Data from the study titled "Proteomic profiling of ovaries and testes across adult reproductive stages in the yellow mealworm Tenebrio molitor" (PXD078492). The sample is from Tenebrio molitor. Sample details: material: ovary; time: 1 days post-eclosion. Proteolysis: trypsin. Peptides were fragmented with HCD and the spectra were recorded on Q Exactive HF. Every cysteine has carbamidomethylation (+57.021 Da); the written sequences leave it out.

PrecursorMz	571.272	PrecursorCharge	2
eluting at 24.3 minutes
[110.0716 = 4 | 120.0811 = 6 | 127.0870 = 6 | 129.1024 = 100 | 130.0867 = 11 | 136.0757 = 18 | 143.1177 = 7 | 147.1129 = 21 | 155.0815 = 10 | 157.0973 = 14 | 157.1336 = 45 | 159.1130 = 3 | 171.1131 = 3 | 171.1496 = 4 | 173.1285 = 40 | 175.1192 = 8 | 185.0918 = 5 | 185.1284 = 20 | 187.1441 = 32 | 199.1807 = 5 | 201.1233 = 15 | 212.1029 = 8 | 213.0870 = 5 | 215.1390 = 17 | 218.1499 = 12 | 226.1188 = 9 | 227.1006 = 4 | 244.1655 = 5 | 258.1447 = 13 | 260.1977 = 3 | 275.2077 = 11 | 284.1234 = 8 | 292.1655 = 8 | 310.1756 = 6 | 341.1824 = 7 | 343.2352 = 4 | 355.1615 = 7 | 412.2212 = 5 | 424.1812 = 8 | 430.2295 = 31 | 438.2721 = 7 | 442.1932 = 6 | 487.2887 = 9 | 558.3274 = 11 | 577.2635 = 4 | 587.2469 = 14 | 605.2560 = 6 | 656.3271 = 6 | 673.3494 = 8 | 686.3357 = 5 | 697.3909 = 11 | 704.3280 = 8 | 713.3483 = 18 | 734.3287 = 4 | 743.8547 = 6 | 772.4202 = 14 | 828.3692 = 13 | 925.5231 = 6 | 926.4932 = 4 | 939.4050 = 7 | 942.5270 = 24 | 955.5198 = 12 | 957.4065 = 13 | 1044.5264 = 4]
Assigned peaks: {"147.1129": "y1 +K", "218.1499": "y2 +A", "430.2295": "y4 +PD", "656.3271": "y6 +PE", "713.3483": "y7 +G", "828.3692": "y8 +D", "957.4065": "y9 +E", "185.1284": "b2 +AL", "129.1024": "y1-H2O", "130.0867": "y1-NH3", "201.1233": "y2-NH3", "412.2212": "y4-H2O", "939.4050": "y9-H2O", "157.1336": "a2", "284.1234": "GPE internal"}
Sequence: ALEDGPEPDAK
Certainty: almost certain, 99%
Modifications: none; Matched intensity: 42%; Bond coverage: 7 of 10; Protein match: MADF domain-containing protein (GEV33_011004, A0A8J6HCC8); Location: 80-90; Species: Tenebrio molitor; Neutral mass: 1140.529 Da; Residues the ladder does not order: A1-L2, P6-E7, P8-D9
Another precursor seems to contribute: TVGIVDAPDKK (2+), giving b3 258.1447, y2 275.2077, y4 487.2887, y5 558.3274, y6 673.3494, y7 772.4202, y9 942.5270